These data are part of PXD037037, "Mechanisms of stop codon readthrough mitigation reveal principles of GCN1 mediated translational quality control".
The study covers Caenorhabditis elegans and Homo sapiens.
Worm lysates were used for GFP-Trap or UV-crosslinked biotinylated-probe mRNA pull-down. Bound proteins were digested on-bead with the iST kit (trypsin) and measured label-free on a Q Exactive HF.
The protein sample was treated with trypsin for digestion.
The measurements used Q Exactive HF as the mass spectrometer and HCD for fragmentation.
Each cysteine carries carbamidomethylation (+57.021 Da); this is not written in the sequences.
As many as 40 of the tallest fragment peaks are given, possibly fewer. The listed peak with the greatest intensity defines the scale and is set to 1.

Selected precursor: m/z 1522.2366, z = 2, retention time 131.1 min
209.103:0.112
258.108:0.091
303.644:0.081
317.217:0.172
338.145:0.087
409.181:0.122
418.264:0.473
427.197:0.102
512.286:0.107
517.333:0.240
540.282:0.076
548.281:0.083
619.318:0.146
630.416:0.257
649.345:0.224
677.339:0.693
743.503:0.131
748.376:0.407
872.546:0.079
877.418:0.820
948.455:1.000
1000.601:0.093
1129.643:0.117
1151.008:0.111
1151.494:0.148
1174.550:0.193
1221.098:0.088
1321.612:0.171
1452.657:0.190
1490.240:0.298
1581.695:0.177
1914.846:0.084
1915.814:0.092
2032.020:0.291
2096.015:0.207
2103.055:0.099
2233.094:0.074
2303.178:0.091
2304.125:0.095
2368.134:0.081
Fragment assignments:
  209.103 int HA
  258.108 int EQ
  317.217 y3+
  338.145 int HAE
  409.181 b4-H2O+
  418.264 y4+
  427.197 b4+
  512.286 a5+
  517.333 y5+
  540.282 b5+
  548.281 int PIHAE
  619.318 int PIHAEA
  630.416 y6+
  649.345 a6+
  677.339 b6+
  743.503 y7+
  748.376 b7+
  872.546 y8+
  877.418 b8+
  948.455 b9+
  1000.601 y9+
  1129.643 y10+
  1174.550 b11+
  1321.612 b12+
  1452.657 b13+
  1490.240 precursor-CH4SO++
  1581.695 b14+
  1914.846 b17+
  2032.020 y18-CH4SO+
  2096.015 y18+
  2103.055 y19-CH4SO+
Likeliest peptide: (pyro)-QFAPIHAEAPEFMEM(ox)SVEQEILVTGIK
How sure: confident, 98%
Alternatives: n/a
Bond coverage: 18 of 26 | Organism: Homo sapiens | Residues whose order the peaks leave open: Q1-P4, P10-E11, M15-V17, G25-K27